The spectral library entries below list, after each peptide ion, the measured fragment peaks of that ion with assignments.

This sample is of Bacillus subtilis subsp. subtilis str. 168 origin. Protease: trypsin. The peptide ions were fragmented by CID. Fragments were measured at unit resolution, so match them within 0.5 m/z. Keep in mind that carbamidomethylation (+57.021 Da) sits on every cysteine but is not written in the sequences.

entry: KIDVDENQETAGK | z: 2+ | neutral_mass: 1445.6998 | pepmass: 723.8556
m/z, Int., label
319.1, 17, 
376.2, 20, y(4)+
456.2, 15, b(4)+
489.2, 26, 
505.3, 13, y(5)+
571.2, 29, b(5)+
659.9, 18, y(12)++
671.3, 13, 
675.6, 51, 
688.5, 13, 
701.7, 14, 
705.3, 26, 
706.3, 37, 
707.1, 18, 
714.0, 31, 
714.8, 30, 
715.5, 47, 
747.4, 23, y(7)+
748.4, 13, y(7)+ 13C
806.1, 26, 
856.6, 18, 
876.4, 66, y(8)+
877.4, 20, y(8)+ 13C
900.1, 21, 
901.0, 13, 
942.4, 14, b(8)+
991.4, 81, y(9)+
992.5, 27, y(9)+ 13C
1071.6, 22, b(9)+
1072.7, 14, b(9)+ 13C
1090.6, 50, y(10)+
1091.6, 21, y(10)+ 13C
1172.6, 14, b(10)+
1173.6, 14, 
1205.5, 100, y(11)+
1206.6, 52, y(11)+ 13C
1243.6, 20, b(11)+
1300.7, 16, b(12)+
1318.6, 53, y(12)+
1319.7, 31, y(12)+ 13C
END
Posterior probability: 99%